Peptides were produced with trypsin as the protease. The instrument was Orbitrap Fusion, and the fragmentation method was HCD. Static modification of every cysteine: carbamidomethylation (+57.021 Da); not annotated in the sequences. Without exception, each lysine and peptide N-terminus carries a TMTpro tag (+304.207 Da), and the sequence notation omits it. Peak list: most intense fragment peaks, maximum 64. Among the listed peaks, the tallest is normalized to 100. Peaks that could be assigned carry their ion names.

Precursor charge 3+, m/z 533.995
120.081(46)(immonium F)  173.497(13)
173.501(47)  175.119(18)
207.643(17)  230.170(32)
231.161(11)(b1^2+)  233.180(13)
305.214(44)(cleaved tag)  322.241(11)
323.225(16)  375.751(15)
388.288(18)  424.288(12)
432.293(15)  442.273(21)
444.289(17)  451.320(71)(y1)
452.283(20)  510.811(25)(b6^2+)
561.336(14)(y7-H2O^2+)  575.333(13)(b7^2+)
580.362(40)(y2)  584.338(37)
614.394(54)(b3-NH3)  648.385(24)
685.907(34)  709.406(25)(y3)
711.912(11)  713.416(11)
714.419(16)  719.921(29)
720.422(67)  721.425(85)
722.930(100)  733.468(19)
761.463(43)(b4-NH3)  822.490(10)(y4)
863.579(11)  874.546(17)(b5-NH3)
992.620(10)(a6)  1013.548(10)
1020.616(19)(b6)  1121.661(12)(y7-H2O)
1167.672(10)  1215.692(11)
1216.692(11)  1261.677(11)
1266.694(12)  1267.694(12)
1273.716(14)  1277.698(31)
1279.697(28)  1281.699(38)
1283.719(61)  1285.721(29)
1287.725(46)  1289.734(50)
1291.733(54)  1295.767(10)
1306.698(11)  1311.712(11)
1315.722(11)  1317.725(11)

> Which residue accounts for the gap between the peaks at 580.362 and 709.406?
Measured gap 129.044 versus residue mass 129.043: a match to glutamate (E).

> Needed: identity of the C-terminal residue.
Lysine, i.e. K.

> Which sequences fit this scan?
RLGFLEEK (near certain, 99%)

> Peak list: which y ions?
y1, y2, y3 and y4.

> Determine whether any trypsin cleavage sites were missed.
1: after R1.

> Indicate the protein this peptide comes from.
A-type potassium channel modulatory protein DPP6 (Dpp6, P46101), residues 673 to 680.

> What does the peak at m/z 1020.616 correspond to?
m/z 1020.616 is assigned as b6, that is, the first 6 residues (RLGFLE), charge 1+.